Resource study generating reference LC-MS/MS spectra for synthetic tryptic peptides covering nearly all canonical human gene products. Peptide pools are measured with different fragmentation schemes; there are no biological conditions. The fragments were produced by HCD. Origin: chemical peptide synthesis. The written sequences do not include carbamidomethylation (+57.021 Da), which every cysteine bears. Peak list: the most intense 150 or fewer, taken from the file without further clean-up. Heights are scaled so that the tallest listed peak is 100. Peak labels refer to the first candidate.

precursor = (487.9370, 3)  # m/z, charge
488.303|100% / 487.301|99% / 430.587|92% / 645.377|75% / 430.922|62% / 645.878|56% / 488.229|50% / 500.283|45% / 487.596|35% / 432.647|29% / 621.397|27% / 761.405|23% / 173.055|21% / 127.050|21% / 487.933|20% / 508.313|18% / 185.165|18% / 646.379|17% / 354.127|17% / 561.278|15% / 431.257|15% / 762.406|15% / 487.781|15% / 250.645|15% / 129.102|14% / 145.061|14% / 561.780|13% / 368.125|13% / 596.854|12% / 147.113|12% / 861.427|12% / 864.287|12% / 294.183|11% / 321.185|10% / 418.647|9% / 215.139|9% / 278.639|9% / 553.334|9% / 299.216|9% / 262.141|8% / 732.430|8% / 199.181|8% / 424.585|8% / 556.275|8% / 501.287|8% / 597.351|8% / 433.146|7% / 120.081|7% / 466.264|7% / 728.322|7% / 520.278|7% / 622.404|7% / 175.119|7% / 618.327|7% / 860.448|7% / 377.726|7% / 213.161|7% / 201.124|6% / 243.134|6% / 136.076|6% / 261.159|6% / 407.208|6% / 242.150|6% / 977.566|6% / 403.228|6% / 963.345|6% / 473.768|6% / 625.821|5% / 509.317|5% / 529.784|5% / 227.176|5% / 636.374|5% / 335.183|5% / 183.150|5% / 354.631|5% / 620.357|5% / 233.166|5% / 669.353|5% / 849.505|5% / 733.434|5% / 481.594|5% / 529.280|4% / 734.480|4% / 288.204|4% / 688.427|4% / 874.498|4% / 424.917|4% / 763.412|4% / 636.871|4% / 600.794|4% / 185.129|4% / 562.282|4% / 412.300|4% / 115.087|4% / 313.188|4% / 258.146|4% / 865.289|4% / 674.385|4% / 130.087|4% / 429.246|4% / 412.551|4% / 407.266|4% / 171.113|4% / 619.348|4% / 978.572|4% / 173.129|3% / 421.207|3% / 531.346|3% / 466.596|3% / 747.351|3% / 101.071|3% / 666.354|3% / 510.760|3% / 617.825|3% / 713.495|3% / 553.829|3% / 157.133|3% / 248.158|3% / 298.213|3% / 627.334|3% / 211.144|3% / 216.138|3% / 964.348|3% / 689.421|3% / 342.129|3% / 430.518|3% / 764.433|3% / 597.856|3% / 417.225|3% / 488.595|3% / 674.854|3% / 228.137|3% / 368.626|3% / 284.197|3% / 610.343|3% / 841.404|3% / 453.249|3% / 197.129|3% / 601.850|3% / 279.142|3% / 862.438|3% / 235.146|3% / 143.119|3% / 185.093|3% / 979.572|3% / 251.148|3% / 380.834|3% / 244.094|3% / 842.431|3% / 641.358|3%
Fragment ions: 147.113 = y1, 294.183 = y2, 407.266 = y3, 508.313 = y4, 621.397 = y5, 734.480 = y6, 849.505 = y7, 977.566 = y8, 553.334 = y9²⁺, 596.854 = y10²⁺, 645.377 = y11²⁺, 430.587 = y11³⁺, 173.055 = b2, 728.322 = b7, 841.404 = b8, 421.207 = b8²⁺, 129.102 = y1-H2O, 130.087 = y1-NH3, 636.374 = y11-H2O²⁺, 145.061 = a2, 487.933 = prec³⁺, 313.188 = int PSK, 556.275 = int PSKQD, 669.353 = int PSKQDI, 101.071 = imm. Q, 120.081 = imm. F, 430.922 = y11³⁺ isotope, 431.257 = y11³⁺ 2nd isotope, 509.317 = y4 isotope, 597.351 = y10²⁺ isotope, 597.856 = y10²⁺ 2nd isotope, 622.404 = y5 isotope, 636.871 = y11-H2O²⁺ isotope, 645.878 = y11²⁺ isotope, 646.379 = y11²⁺ 2nd isotope, 978.572 = y8 isotope, 979.572 = y8 2nd isotope
Rank 1: GDPSKQDILTIFK
Confidence: firm, 99%
Modifications: none
Elemental formula: C66H108N16O21
Theoretical neutral mass: 1460.7875 Da
Error: +1.1 ppm
Explained intensity: 37%